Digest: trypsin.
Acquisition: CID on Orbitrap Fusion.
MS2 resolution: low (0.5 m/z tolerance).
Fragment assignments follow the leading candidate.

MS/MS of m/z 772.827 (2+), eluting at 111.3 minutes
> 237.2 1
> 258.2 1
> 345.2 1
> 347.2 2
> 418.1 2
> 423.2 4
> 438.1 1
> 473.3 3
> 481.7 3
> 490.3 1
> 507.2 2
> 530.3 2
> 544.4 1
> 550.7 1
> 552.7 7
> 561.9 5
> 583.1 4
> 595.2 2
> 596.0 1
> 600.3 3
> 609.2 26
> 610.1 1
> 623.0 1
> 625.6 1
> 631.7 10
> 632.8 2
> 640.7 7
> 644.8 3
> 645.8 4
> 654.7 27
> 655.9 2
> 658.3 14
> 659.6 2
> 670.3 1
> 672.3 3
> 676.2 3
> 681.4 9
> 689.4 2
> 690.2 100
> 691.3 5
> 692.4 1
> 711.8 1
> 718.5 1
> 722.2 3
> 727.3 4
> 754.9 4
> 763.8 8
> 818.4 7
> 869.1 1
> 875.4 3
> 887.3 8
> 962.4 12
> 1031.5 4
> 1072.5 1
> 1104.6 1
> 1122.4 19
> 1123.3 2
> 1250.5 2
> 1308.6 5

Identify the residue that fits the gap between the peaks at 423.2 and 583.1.
Taking the difference yields 159.9, in agreement with cysteine (C) with carbamidomethylation, residue mass 160.0.

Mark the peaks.
423.2 y3 +WAF | 583.1 y4 +C(cam) | 727.3 y6 +GS | 887.3 y7 +C(cam) | 473.3 b2 +(tmt)-DQ | 658.3 b4 +GQ | 818.4 b5 +C(cam) | 875.4 b6 +G | 962.4 b7 +S | 1122.4 b8 +C(cam) | 1308.6 b9 +W | 763.8 precursor-H2O++ | 1123.3 b8 13C

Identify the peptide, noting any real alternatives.
(tmt)-DQGQC(cam)GSC(cam)WAF (near certain, 99%)

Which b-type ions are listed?
b2, b4, b5, b6, b7, b8 and b9.

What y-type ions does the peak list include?
y3, y4, y6 and y7.

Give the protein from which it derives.
Cysteine proteinase 3 (PAPYR_4422, A0ABQ8UKC4), residues 124 to 134.